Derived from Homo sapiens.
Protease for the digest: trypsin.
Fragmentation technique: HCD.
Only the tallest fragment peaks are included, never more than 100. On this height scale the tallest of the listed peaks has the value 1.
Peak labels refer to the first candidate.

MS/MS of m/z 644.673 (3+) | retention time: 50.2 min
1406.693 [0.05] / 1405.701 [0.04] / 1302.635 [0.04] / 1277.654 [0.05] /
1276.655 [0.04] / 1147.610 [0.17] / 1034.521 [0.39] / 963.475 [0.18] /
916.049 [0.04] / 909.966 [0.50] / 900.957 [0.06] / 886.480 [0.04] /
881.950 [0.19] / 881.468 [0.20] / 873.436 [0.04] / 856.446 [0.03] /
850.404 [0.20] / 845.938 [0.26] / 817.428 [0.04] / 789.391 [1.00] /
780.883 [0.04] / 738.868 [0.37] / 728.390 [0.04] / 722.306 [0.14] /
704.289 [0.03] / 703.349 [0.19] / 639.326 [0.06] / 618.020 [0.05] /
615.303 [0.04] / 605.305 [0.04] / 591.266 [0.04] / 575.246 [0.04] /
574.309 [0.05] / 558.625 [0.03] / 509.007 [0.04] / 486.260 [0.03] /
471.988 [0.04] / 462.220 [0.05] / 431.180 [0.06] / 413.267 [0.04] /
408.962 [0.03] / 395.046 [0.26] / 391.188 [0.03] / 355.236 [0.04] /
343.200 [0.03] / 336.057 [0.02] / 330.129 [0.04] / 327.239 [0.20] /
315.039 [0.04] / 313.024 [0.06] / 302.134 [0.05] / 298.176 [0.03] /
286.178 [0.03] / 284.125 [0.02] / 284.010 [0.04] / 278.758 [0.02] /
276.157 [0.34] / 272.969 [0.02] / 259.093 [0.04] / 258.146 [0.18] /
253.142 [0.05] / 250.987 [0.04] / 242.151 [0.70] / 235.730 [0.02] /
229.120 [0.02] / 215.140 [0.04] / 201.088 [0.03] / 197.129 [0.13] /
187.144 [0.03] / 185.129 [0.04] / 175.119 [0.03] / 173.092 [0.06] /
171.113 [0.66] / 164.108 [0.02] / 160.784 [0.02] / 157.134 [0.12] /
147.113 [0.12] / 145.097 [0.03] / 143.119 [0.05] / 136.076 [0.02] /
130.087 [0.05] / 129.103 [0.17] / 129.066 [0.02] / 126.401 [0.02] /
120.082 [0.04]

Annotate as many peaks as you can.
- GA internal, 129.066
- y(1)-H2O, 129.103
- y(1)-NH3, 130.087
- a(2), 143.119
- TA-CO internal, 145.097
- y(1), 147.113
- AL-CO internal, 157.134
- b(2), 171.113
- TA internal, 173.092
- AL internal, 185.129
- LT-CO internal, 187.144
- LT-H2O internal, 197.129
- AE internal, 201.088
- LT internal, 215.140
- b(3), 242.151
- y(2)-H2O, 258.146
- EE internal, 259.093
- y(2), 276.157
- TAE-H2O internal, 284.125
- ALT internal, 286.178
- TAE internal, 302.134
- a(4), 327.239
- AEE internal, 330.129
- GALT internal, 343.200
- b(4), 355.236
- y(3), 391.188
- TAEE internal, 431.180
- y(4), 462.220
- y(10)^2+, 574.309
- y(5), 591.266
- y(12)^2+, 703.349
- y(6)-H2O, 704.289
- y(6), 722.306
- y(13)^2+, 738.868
- y(14)-NH3^2+, 780.883
- y(14)^2+, 789.391
- y(15)^2+, 845.938
- y(7), 850.404
- y(16)^2+, 881.468
- y(17)-H2O^2+, 900.957
- y(17)^2+, 909.966
- y(8), 963.475
- y(9), 1034.521
- y(10), 1147.610
- y(11), 1276.655
- y(11) isotope, 1277.654
- y(12), 1405.701
- y(12) isotope, 1406.693

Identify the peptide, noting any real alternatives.
LGALTAEEIALKMEADEK
Reliability: 0.99
Not ruled out: nothing close

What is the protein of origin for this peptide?
KRR1 small subunit processome component homolog (KRR1, Q13601), residues 358 to 375.